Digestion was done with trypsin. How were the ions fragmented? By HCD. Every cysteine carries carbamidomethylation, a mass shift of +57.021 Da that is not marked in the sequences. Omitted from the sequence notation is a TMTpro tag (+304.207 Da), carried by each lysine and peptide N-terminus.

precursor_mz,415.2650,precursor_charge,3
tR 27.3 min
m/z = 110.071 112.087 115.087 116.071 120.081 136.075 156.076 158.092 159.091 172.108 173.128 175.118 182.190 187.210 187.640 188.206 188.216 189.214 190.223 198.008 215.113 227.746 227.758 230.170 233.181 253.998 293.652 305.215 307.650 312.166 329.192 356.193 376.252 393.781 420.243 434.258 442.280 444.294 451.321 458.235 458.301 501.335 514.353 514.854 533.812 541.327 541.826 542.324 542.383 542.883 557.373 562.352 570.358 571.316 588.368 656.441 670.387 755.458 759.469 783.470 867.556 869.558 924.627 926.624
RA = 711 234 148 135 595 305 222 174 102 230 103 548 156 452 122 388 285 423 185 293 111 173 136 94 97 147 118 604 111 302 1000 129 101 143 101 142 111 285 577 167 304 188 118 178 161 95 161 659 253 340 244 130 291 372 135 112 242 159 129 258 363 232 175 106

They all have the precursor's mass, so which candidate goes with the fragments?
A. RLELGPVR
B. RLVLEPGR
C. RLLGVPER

B
Count the b and y ions that match: 3 for A, 8 for B and 3 for C.

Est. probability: 0.99
Peak assignments: 112.087 -> R-NH3 immonium, 158.092 -> y1-NH3, 175.118 -> y1, 215.113 -> y2-NH3, 305.215 -> whole tag, 312.166 -> y3-NH3, 329.192 -> y3, 393.781 -> b4²⁺, 458.235 -> y4, 458.301 -> b5²⁺, 557.373 -> b2-NH3, 571.316 -> y5, 656.441 -> b3-NH3, 670.387 -> y6, 783.470 -> y7